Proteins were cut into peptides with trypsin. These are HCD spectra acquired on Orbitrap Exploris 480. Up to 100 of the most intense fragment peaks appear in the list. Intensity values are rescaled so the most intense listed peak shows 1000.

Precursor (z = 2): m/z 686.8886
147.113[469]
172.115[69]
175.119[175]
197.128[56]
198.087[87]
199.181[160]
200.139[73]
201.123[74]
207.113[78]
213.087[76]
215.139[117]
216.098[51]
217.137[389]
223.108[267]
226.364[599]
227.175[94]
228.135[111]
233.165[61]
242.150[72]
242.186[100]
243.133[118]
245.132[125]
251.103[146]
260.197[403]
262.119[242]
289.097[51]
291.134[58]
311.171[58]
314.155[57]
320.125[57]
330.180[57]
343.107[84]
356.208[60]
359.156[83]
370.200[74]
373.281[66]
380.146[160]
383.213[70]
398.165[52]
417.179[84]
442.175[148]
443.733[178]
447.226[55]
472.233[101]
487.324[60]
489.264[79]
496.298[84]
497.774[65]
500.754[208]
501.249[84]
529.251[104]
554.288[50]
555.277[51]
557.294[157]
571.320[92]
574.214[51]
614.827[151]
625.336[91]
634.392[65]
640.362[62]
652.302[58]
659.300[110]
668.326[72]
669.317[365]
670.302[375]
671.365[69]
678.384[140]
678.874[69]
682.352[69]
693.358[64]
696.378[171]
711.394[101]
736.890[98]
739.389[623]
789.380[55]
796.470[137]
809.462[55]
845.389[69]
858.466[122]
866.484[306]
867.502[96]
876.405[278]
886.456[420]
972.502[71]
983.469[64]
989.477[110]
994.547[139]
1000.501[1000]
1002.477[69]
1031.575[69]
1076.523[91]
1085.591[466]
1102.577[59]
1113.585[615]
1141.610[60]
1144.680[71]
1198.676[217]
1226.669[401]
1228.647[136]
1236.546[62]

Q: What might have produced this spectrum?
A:
* REWGPIFNILK, 99%

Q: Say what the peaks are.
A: [(1000.501, "b8"), (739.389, "b6"), (1113.585, "b9"), (147.113, "y1"), (1085.591, "a9"), (886.456, "b7"), (260.197, "y2"), (1226.669, "b10"), (1198.676, "a10"), (500.754, "b8^2+"), (443.733, "b7^2+"), (557.294, "b9^2+"), (678.384, "p-NH3^2+"), (858.466, "a7"), (529.251, "b4"), (472.233, "b3"), (711.394, "a6"), (242.186, "y2-H2O"), (370.200, "b6^2+"), (972.502, "a8"), (373.281, "y3"), (634.392, "y5"), (983.469, "b8-NH3"), (487.324, "y4")]